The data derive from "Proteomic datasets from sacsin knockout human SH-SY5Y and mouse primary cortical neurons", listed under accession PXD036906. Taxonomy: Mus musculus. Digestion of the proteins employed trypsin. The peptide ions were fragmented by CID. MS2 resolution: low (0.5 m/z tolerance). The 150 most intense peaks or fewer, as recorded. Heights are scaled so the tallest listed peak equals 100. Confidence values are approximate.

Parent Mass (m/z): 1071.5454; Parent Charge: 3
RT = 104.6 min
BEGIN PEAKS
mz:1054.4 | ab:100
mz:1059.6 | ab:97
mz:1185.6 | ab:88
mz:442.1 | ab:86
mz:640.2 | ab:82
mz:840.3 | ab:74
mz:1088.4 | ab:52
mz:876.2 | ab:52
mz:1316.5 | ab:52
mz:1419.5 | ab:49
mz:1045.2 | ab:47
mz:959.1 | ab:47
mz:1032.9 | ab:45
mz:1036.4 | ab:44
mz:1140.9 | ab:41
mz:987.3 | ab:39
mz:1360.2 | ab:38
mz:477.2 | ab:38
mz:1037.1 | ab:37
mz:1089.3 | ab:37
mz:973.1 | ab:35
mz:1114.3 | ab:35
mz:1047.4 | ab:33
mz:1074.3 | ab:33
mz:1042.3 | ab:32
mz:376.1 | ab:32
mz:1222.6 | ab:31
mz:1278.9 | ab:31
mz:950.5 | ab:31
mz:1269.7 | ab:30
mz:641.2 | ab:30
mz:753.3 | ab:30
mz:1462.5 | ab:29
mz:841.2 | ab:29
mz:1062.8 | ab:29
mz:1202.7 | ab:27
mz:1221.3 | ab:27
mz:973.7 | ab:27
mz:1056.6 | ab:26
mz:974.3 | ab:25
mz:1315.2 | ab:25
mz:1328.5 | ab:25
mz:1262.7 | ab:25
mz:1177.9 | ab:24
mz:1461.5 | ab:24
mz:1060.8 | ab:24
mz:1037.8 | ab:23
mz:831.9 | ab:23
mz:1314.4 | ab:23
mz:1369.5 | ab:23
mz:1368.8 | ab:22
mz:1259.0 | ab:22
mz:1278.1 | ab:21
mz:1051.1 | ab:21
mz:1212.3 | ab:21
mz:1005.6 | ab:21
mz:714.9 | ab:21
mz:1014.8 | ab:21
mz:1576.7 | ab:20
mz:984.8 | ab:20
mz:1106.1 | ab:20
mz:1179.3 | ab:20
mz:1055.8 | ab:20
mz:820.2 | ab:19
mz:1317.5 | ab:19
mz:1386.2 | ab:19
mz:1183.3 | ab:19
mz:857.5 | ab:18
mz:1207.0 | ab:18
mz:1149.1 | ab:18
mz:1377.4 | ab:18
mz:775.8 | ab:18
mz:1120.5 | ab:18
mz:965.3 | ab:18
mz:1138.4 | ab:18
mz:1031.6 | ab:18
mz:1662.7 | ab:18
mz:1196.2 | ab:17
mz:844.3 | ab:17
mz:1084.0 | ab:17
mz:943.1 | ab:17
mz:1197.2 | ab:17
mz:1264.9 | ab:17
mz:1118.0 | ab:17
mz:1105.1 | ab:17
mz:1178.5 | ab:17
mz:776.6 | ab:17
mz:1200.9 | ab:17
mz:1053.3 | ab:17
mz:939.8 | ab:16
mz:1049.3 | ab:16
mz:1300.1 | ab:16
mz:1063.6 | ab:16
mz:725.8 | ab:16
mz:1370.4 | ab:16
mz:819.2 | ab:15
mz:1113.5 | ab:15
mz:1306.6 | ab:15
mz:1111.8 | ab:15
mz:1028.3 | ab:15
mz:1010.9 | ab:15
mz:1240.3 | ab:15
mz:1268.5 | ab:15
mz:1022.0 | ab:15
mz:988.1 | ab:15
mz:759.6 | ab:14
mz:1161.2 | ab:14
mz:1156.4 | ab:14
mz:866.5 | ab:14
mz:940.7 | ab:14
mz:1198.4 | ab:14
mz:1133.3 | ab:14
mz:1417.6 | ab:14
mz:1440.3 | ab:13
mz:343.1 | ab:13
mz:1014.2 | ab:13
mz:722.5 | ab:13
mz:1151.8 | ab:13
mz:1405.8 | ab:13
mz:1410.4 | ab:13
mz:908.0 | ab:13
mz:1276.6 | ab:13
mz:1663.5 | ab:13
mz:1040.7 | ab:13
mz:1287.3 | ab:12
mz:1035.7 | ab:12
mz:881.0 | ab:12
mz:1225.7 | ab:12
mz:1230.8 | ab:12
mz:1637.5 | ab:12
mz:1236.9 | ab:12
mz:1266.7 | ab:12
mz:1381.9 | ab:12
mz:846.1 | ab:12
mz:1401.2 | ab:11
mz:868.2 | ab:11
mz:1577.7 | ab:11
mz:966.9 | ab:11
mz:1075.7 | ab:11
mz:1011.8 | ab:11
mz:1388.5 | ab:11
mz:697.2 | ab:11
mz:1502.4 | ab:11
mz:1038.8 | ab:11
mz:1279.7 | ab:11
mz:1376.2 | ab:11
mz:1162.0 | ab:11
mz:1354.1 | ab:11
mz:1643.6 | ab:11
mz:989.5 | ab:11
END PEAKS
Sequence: (+229.16)-LVPASFEDPEFNSSFNQSFSLYTK(+229.16) (confidence 0.99)
PTMs: a TMT 6/10/11-plex tag on the N-terminus and a TMT 6/10/11-plex tag on K24
Formula: C143[13C]8H220N30[15N]2O45
Bonds covered: 18 of 23
Measured neutral mass: 3211.614 Da
Order not shown by the fragments: P3-S5, P9-E10, S14-F15, N16-Q17
Assignments: y(1) at 376.1; y(2) at 477.2; y(3) at 640.2; y(4) at 753.3; y(5) at 840.3; y(6) at 987.3; y(7) at 1074.3; y(9) at 1316.5; y(12) at 1637.5; y(12)^2 at 819.2; y(13)^2 at 876.2; y(16)^2 at 1062.8; y(17)^2 at 1120.5; y(22)^2 at 1386.2; b(1) at 343.1; b(2) at 442.1; b(5) at 697.2; b(6) at 844.3; b(8) at 1088.4; b(10) at 1314.4; b(11) at 1461.5; b(13) at 1662.7; b(13)^2 at 831.9; b(18)^2 at 1113.5; b(23)^2 at 1419.5; y(3) isotope at 641.2; y(5) isotope at 841.2; y(6) isotope at 988.1; b(8) isotope at 1089.3; y(9) isotope at 1317.5